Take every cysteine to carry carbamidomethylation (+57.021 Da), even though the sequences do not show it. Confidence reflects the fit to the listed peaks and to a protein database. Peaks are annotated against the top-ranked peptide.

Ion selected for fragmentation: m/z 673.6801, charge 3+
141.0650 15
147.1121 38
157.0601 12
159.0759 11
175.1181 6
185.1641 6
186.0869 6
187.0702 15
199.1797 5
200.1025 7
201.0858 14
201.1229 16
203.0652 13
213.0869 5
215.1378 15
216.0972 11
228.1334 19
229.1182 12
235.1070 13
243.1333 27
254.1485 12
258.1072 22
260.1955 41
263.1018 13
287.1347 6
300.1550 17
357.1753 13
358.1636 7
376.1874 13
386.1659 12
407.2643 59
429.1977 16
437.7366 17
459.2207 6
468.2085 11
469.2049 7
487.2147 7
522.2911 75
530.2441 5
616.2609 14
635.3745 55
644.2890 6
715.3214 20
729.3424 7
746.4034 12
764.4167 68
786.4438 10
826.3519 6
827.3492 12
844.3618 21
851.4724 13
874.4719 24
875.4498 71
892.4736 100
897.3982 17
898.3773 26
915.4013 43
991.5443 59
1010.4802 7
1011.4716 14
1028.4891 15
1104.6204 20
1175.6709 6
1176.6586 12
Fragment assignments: 147.1121 y1 +K, 260.1955 y2 +L, 407.2643 y3 +F, 522.2911 y4 +D, 635.3745 y5 +I, 764.4167 y6 +E, 892.4736 y7 +Q, 991.5443 y8 +V, 1104.6204 y9 +L, 1175.6709 y10 +A, 187.0702 b2 +AD, 300.1550 b3 +L, 429.1977 b4 +E, 530.2441 b5 +T, 644.2890 b6 +N, 715.3214 b7 +A, 844.3618 b8 +E, 915.4013 b9 +A, 1028.4891 b10 +L, 746.4034 y6-H2O, 874.4719 y7-H2O, 875.4498 y7-NH3, 437.7366 y7-H2O++, 826.3519 b8-H2O, 827.3492 b8-NH3, 897.3982 b9-H2O, 898.3773 b9-NH3, 1010.4802 b10-H2O, 1011.4716 b10-NH3, 159.0759 a2, 186.0869 internal NA, 201.0858 internal AE, 201.1229 internal DL-CO, 215.1378 internal LE-CO, 216.0972 internal TN, 228.1334 internal VQ, 229.1182 internal DL, 235.1070 internal DF-CO, 243.1333 internal LE, 258.1072 internal QE, 263.1018 internal DF, 287.1347 internal TNA, 357.1753 internal VQE, 376.1874 internal IDF, 386.1659 internal NAEA
Sequence: ADLETNAEALVQEIDFLK - very high
Modifications: none; Chemical formula: C89H143N21O32; Monoisotopic mass: 2018.0208 Da; Cleavages seen: 16 of 17; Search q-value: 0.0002; Taxon: Homo sapiens; Residues whose order the peaks leave open: A1-D2

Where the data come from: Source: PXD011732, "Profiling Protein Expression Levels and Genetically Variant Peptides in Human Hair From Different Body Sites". Species: Homo sapiens. The proteins were cleaved with trypsin. The spectra come from Q Exactive, and fragmentation was by HCD.